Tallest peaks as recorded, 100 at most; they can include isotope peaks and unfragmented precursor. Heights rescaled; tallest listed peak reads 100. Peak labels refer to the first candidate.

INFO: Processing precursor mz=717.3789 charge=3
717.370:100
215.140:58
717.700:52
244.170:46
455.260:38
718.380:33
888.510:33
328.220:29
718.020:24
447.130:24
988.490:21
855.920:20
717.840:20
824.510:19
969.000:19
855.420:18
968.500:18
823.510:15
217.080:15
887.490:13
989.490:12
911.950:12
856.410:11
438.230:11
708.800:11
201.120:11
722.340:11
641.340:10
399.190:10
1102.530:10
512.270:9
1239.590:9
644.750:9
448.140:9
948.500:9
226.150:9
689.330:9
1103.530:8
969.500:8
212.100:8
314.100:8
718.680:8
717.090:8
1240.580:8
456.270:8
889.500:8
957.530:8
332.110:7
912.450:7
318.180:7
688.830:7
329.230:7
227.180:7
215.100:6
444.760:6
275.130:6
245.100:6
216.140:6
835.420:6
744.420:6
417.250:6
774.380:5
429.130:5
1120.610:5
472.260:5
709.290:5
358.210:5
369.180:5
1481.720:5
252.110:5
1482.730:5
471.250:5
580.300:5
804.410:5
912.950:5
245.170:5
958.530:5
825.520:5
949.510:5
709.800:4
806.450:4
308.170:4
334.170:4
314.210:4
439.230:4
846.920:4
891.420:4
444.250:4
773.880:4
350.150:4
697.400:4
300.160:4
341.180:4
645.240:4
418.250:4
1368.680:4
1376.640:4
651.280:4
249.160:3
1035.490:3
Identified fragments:
mz,ion
244.170,y(2) +PK
358.210,y(3) +N
455.260,y(4) +P
641.340,y(5) +W
804.410,y(6) +Y
891.420,y(7) +S
988.490,y(8) +P
1102.530,y(9) +N
1239.590,y(10) +H
1376.640,y(11) +H
688.830,y(11)++
773.880,y(13)++ +GL
855.420,y(14)++ +Y
911.950,y(15)++ +I
968.500,y(16)++ +L
215.140,b(2) +TI
328.220,b(3) +L
456.270,b(8)++
341.180,y(3)-NH3
438.230,y(4)-NH3
308.170,internal-GLH
439.230,y(4)-NH3 13C
689.330,y(11)++ 13C
774.380,y(13)++ 13C
855.920,y(14)++ 13C
912.450,y(15)++ 13C
912.950,y(15)++ 13C2
969.000,y(16)++ 13C
969.500,y(16)++ 13C2
989.490,y(8) 13C
1103.530,y(9) 13C
Top hit: TILIYGLHHNPSYWPNPK
Posterior probability: 99%
Close rivals: none close
Monoisotopic mass: 2149.1109 Da
Intensity explained: 37%
Backbone bonds with an ion: 14 of 17
Peptide ends: one end was not made by the enzyme
Stretches of unproven order: T1-I2, G6-L7, P17-K18

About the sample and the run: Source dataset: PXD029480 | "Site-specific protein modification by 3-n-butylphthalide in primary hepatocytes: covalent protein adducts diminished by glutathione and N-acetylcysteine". Source organism: Rattus norvegicus. The peptides come from proteins digested with trypsin. Instrument for these spectra: Q Exactive HF-X.